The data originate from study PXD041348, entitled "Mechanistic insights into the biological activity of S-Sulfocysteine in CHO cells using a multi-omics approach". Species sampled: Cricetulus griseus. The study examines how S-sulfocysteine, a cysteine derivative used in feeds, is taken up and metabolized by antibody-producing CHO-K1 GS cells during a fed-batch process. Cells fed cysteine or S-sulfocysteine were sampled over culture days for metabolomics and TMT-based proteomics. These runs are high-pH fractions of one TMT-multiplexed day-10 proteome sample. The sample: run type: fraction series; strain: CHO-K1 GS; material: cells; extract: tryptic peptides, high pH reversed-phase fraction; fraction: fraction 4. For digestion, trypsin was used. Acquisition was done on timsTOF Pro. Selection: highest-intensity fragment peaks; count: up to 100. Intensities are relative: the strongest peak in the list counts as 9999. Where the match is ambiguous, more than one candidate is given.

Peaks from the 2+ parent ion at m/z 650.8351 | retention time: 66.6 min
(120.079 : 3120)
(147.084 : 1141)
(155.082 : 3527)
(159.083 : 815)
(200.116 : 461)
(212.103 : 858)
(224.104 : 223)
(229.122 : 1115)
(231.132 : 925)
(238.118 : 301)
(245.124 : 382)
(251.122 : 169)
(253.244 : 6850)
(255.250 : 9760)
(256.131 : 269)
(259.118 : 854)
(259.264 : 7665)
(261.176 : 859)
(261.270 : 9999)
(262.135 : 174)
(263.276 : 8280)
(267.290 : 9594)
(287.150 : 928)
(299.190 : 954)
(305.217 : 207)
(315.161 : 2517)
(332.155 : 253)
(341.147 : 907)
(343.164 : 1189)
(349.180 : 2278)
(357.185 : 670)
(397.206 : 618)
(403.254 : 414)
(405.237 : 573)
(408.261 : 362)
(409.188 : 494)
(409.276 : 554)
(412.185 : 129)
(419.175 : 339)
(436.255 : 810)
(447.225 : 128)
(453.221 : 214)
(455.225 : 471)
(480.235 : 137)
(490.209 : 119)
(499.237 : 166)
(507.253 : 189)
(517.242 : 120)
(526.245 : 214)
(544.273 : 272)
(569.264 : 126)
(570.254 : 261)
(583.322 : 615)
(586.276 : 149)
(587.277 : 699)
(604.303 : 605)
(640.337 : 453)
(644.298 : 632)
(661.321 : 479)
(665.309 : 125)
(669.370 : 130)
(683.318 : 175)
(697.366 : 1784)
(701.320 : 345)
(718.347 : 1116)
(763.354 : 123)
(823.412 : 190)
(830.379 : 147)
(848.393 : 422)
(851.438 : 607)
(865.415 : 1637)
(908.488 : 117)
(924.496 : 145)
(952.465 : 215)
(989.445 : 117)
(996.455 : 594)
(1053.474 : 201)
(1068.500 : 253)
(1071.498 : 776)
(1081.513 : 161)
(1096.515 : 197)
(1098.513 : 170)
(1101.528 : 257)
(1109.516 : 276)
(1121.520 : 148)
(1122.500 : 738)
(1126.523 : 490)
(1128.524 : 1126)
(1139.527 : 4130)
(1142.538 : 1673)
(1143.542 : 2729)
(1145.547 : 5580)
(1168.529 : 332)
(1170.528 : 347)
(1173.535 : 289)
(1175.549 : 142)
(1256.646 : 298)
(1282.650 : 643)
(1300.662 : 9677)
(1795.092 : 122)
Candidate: [+304.2071]-MFGGPGTSSR
Estimated confidence: fairly high, 90%
Mods: a TMTpro tag on the N-terminus; Calculated monoisotopic mass: 1299.6566 Da; Share of listed intensity explained: 21%; Species: Cricetulus griseus; Order not fixed by the main ion series: S8-R10
Fragment assignments: 120.079 [Imm-F] | 245.124 [y2-NH3+] | 332.155 [y3-NH3+] | 349.180 [y3+] | 408.261 [a1+] | 436.255 [b1+] | 507.253 [y5+] | 583.322 [b2+] | 587.277 [y6-NH3+] | 604.303 [y6+] | 640.337 [b3+] | 644.298 [y7-NH3+] | 661.321 [y7+] | 669.370 [a4+] | 697.366 [b4+] | 701.320 [y8-NH3+] | 718.347 [y8+] | 848.393 [y9-NH3+] | 851.438 [b6+] | 865.415 [y9+] | 1300.662 [prec+]